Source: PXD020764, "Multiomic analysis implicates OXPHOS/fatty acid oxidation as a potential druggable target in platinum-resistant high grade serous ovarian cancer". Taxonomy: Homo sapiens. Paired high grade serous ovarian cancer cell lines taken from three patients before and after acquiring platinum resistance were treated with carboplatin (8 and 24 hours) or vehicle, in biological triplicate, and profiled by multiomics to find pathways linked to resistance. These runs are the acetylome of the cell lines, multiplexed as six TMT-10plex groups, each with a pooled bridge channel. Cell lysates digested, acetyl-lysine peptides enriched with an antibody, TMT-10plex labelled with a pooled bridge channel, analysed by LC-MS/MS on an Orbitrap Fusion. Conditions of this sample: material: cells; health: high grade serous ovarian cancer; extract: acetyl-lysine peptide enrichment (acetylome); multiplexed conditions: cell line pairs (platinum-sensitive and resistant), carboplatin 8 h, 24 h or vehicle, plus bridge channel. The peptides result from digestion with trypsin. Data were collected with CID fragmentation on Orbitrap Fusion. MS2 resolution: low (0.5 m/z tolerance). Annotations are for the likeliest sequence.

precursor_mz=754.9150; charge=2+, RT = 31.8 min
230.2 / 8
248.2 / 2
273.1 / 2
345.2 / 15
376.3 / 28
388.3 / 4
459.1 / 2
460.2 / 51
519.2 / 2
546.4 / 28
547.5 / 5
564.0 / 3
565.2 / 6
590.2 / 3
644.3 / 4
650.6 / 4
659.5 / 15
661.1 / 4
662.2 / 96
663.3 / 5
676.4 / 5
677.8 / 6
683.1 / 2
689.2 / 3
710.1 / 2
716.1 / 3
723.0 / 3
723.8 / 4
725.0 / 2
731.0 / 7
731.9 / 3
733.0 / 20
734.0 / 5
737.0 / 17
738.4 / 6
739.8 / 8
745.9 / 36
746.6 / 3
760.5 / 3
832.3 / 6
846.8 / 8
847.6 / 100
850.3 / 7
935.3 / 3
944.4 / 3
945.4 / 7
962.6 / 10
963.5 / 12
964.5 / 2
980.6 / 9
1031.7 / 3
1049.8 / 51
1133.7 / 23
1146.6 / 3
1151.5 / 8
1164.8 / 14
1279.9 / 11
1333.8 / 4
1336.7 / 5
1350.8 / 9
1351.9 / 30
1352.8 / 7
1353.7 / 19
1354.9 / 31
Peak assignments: 345.2 -> b1; 376.3 -> y1; 460.2 -> b2; 546.4 -> y2; 547.5 -> y2+i; 644.3 -> b4-H2O; 659.5 -> y3; 662.2 -> b4; 663.3 -> b4+i; 745.9 -> parent-H2O(2+); 760.5 -> y4; 832.3 -> b6-H2O; 847.6 -> y5; 850.3 -> b6; 945.4 -> b7-H2O; 962.6 -> y6; 963.5 -> b7; 964.5 -> b7+i; 1031.7 -> y7-H2O; 1049.8 -> y7; 1133.7 -> b8; 1146.6 -> y8-H2O; 1164.8 -> y8
What it could be: {"[+229.1629]-DDSDSTLK[+42.0106]K[+229.1629]": 0.99}
Modified residues: a TMT 6/10/11-plex tag on the N-terminus, acetylation on K8 and a TMT 6/10/11-plex tag on K9
Precursor error: +1.3 ppm
Cleavages seen: 8 of 8
Observed mass: 1507.815 Da